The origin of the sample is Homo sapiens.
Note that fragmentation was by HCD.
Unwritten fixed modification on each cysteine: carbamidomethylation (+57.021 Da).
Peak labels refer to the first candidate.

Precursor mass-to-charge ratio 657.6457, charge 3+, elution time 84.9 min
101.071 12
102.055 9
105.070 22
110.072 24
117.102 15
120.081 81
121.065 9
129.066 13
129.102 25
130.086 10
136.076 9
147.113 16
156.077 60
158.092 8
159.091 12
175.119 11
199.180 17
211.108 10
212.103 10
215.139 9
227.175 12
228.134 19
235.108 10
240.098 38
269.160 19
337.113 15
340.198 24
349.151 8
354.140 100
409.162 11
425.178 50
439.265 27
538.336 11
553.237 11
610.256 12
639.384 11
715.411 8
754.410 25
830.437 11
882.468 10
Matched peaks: 156.077 is y1 +H, 269.160 is y2 +L, 340.198 is y3 +A, 439.265 is y4 +V, 538.336 is y5 +V, 639.384 is y6 +T, 754.410 is y7 +D, 882.468 is y8 +Q, 240.098 is b2 +(-17.03)-QQ, 354.140 is b3 +N, 425.178 is b4 +A, 553.237 is b5 +Q, 610.256 is b6 +G, 337.113 is b3-NH3, 212.103 is a2, 235.108 is int. FS, 349.151 is int. GGFS, 101.071 is immonium Q, 110.072 is immonium H, 120.081 is immonium F
Assignment: (-17.03)-QQNAQGGFSSTQDTVVALH - confident
Mass error: +1.2 ppm; Backbone bonds with an ion: 13 of 18; Neutral mass: 1969.915 Da; Order not shown by the fragments: Q1-Q2, G7-T11